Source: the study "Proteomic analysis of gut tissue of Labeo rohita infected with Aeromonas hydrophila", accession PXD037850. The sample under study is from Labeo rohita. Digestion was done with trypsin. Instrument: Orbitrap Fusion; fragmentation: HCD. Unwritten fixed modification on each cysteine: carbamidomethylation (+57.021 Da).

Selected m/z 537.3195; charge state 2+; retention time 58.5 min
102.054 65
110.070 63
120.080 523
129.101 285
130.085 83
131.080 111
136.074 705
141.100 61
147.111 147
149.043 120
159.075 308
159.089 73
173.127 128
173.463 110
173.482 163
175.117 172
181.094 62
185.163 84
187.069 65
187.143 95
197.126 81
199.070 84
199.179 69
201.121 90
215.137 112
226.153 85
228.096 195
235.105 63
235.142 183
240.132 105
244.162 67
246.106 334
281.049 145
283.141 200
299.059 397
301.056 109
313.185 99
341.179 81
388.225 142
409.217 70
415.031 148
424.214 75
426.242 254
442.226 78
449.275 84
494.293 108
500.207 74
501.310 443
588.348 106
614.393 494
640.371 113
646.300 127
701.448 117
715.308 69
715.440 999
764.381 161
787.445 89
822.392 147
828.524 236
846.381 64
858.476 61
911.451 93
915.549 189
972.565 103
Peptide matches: {"TGSLTIINVR": "99%"}
Molecular formula: C46H84N14O15 | Theoretical neutral mass: 1072.6241 Da | Precursor error: +0.4 ppm | Share of listed intensity explained: 37% | Bond coverage: 7 of 9 | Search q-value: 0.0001 | Species: Labeo rohita | Measured neutral mass: 1072.624 Da
Ion assignments:
102.054 65 ?
110.070 63 ?
120.080 523 ?
129.101 285 ?
130.085 83 ?
131.080 111 a2
136.074 705 ?
141.100 61 ?
147.111 147 ?
149.043 120 ?
159.075 308 b2
159.089 73 ?
173.127 128 ?
173.463 110 ?
173.482 163 ?
175.117 172 y1
181.094 62 ?
185.163 84 ?
187.069 65 ?
187.143 95 ?
197.126 81 ?
199.070 84 ?
199.179 69 ?
201.121 90 ?
215.137 112 ?
226.153 85 ?
228.096 195 b3-H2O
235.105 63 ?
235.142 183 ?
240.132 105 ?
244.162 67 ?
246.106 334 b3
281.049 145 ?
283.141 200 ?
299.059 397 ?
301.056 109 ?
313.185 99 ?
341.179 81 b4-H2O
388.225 142 y3
409.217 70 ?
415.031 148 ?
424.214 75 ?
426.242 254 ?
442.226 78 b5-H2O
449.275 84 y8-H2O²⁺
494.293 108 ?
500.207 74 ?
501.310 443 y4
588.348 106 ?
614.393 494 y5
640.371 113 ?
646.300 127 ?
701.448 117 ?
715.308 69 ?
715.440 999 y6
764.381 161 ?
787.445 89 ?
822.392 147 ?
828.524 236 y7
846.381 64 ?
858.476 61 ?
911.451 93 ?
915.549 189 y8
972.565 103 ?